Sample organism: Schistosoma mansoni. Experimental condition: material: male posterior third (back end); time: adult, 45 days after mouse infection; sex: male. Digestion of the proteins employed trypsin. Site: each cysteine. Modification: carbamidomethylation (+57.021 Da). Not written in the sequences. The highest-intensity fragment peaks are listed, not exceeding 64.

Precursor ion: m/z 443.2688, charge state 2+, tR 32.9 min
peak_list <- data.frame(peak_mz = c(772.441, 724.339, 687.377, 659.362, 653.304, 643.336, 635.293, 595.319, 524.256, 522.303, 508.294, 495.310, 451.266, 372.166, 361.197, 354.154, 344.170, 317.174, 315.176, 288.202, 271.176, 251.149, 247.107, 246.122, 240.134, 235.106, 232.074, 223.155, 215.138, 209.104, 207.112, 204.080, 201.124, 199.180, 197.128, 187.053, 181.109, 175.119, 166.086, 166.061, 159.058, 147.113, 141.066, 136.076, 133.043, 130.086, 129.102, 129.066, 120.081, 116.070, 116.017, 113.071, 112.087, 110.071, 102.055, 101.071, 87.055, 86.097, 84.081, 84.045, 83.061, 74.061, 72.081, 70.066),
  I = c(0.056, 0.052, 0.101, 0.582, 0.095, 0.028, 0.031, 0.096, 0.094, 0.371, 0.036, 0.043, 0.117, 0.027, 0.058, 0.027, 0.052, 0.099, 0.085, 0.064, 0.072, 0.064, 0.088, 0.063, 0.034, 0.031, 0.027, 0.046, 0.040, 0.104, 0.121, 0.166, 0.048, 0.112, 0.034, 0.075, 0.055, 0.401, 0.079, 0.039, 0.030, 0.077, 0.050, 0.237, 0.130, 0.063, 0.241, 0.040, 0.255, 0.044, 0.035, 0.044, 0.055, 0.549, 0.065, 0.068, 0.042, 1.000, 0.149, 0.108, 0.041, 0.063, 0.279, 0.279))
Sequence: ILHAYLR
Assignment confidence: 99%
Modifications: none; Molecular formula: C42H68N12O9; Explained intensity: 52%; Bonds covered: 6 of 6; Protein match: Large ribosomal subunit protein eL6 (G4VTG3); Residues the ladder does not order: none
What each peak is: imm. L/I 86.097 | imm. H 110.071 | imm. R-NH3 112.087 | imm. Y 136.076 | y1 175.119 | internal-HA-CO 181.109 | a2 199.180 | internal-AY-CO 207.112 | internal-HA 209.104 | internal-LH-CO 223.155 | internal-AY 235.106 | internal-LH 251.149 | y2-NH3 271.176 | y2 288.202 | internal-HAY 372.166 | y3 451.266 | y4 522.303 | y5 659.362 | y6 772.441